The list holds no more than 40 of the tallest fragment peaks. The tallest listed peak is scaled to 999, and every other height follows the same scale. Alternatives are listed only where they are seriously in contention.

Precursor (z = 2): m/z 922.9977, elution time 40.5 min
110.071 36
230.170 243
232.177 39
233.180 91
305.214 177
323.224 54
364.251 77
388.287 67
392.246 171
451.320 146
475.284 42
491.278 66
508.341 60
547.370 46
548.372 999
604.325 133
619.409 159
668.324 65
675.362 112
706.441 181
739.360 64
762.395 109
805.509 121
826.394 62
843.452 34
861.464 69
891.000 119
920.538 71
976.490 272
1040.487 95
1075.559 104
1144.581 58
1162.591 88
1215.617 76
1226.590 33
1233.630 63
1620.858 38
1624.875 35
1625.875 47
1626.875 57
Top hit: [TMTpro]-SM[Oxidation]EASVDVSAPK[TMTpro]
P(correct): 99%
Modified residues: a TMTpro tag on the N-terminus, oxidation on M2 and a TMTpro tag on K12 | Theoretical neutral mass: 1843.9847 Da | Mass error: -2.1 ppm | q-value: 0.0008 | Protein match: Protein AHNAK2 (AHNAK2, Q8IVF2) | Taxon: Homo sapiens | Order not shown by the fragments: M2-E3
Fragment ions:
110.071 36 n/a
230.170 243 n/a
232.177 39 n/a
233.180 91 n/a
305.214 177 cleaved tag
323.224 54 n/a
364.251 77 a1+
388.287 67 n/a
392.246 171 b1+
451.320 146 y1+
475.284 42 b2-CH4SO+
491.278 66 n/a
508.341 60 n/a
547.370 46 n/a
548.372 999 y2+
604.325 133 b3-CH4SO+
619.409 159 y3+
668.324 65 b3+
675.362 112 b4-CH4SO+
706.441 181 y4+
739.360 64 b4+
762.395 109 b5-CH4SO+
805.509 121 y5+
826.394 62 b5+
843.452 34 n/a
861.464 69 b6-CH4SO+
891.000 119 precursor-CH4SO++
920.538 71 y6+
976.490 272 b7-CH4SO+
1040.487 95 b7+
1075.559 104 b8-CH4SO+
1144.581 58 n/a
1162.591 88 b9-CH4SO+
1215.617 76 n/a
1226.590 33 b9+
1233.630 63 b10-CH4SO+
1620.858 38 n/a
1624.875 35 n/a
1625.875 47 n/a
1626.875 57 n/a

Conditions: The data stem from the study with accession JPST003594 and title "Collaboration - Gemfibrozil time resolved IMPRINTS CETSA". Organism of origin: Homo sapiens. Time-resolved IMPRINTS-CETSA (thermal shift proteomics) study of PC3 prostate cancer cells treated with 1 mM gemfibrozil, to find proteins whose thermal stability changes over time after treatment. DMSO control and four treatment times (30 min, 2 h, 6 h, 12 h) in three biological replicates were TMT16-multiplexed per heating temperature and fractionated before LC-MS. Conditions of this sample: strain: PC3; fraction: 7. Enzyme: trypsin. Note that the data were acquired on Q Exactive with HCD fragmentation.